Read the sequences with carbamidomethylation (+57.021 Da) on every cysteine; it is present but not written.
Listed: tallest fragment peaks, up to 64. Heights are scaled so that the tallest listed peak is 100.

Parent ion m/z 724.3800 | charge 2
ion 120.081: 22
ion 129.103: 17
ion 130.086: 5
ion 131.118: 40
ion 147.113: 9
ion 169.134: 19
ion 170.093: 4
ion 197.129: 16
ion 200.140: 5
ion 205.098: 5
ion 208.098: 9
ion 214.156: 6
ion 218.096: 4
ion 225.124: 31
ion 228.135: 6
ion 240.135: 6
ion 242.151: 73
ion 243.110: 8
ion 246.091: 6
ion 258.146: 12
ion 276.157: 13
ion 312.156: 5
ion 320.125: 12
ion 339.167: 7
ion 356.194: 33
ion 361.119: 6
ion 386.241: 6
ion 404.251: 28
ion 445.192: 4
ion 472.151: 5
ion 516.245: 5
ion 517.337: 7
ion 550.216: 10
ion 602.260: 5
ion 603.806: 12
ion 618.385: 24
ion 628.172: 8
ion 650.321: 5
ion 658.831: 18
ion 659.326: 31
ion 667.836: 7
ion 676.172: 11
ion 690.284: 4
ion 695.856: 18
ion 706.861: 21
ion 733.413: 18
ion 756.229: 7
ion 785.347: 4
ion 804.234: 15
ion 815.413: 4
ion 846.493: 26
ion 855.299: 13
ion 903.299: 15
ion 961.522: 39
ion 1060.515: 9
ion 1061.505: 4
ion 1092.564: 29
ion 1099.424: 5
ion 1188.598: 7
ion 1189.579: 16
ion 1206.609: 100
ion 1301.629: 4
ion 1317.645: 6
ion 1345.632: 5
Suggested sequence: LQNMDLDTIKEK, probability 0.99
Mods: none; Monoisotopic mass: 1446.7388 Da; Precursor mass error: +4.6 ppm; Share of listed intensity explained: 65%; Protein's organism: Homo sapiens; Precursor neutral mass: 1446.745 Da; Stretches of unproven order: none
Peaks accounted for: y(1)-H2O at 129.103; y(1)-NH3 at 130.086; y(1) at 147.113; a(2) at 214.156; int. NM-CO at 218.096; b(2)-NH3 at 225.124; b(2) at 242.151; int. QN at 243.110; int. NM at 246.091; y(2)-H2O at 258.146; y(2) at 276.157; b(3)-NH3 at 339.167; b(3) at 356.194; int. NMD at 361.119; y(3)-H2O at 386.241; y(3) at 404.251; int. DLDT at 445.192; y(4) at 517.337; b(5) at 602.260; y(10)++ at 603.806; y(5) at 618.385; y(11)-H2O++ at 658.831; y(11)-NH3++ at 659.326; y(11)++ at 667.836; y(6) at 733.413; y(7) at 846.493; y(8) at 961.522; y(9) at 1092.564; y(10)-H2O at 1188.598; y(10)-NH3 at 1189.579; y(10) at 1206.609; y(11)-NH3 at 1317.645

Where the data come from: This one is from Homo sapiens. Fragmentation technique: HCD.